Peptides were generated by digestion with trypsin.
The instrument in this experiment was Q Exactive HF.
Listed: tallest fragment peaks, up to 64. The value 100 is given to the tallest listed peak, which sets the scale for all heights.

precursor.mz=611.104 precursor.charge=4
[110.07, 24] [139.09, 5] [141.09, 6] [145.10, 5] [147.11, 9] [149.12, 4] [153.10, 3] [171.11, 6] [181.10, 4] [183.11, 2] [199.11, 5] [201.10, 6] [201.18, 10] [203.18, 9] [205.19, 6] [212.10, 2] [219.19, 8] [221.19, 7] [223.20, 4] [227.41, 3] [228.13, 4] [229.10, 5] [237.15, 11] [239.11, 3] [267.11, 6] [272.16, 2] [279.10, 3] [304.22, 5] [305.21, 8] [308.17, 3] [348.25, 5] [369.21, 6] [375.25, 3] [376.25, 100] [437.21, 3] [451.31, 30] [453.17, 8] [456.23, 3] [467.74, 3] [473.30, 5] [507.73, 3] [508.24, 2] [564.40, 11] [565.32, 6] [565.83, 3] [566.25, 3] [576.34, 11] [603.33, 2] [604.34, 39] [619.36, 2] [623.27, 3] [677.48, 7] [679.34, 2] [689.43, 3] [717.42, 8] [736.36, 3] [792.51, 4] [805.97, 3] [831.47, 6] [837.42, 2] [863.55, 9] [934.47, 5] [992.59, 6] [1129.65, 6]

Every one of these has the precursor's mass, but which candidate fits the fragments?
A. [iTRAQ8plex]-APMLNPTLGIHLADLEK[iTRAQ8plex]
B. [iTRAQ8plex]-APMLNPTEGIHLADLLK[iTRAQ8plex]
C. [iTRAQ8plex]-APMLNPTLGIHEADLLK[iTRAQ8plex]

It's C: [iTRAQ8plex]-APMLNPTLGIHEADLLK[iTRAQ8plex]. Ion matches (b and y): 9 for A, 11 for B and 13 for C.

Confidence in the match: firm
Assigned peaks:
376.25,b1
604.34,b3
451.31,y1
110.07,imm H
576.34,a3
564.40,y2
863.55,y5
717.42,b4
305.21,intact tag
677.48,y3
992.59,y6
565.32,y7(2+)
267.11,internal HE
831.47,b5
1129.65,y7
171.11,internal LG
201.10,internal PM-CO
369.21,internal PTLG
473.30,b2
348.25,a1
199.11,internal PT
229.10,internal PM
792.51,y4
181.10,internal PT-H2O
228.13,internal LN
308.17,internal GIH
805.97,y12(2+)
437.21,internal GIHE
239.11,internal HE-CO
689.43,a4
272.16,internal TLG
212.10,internal NP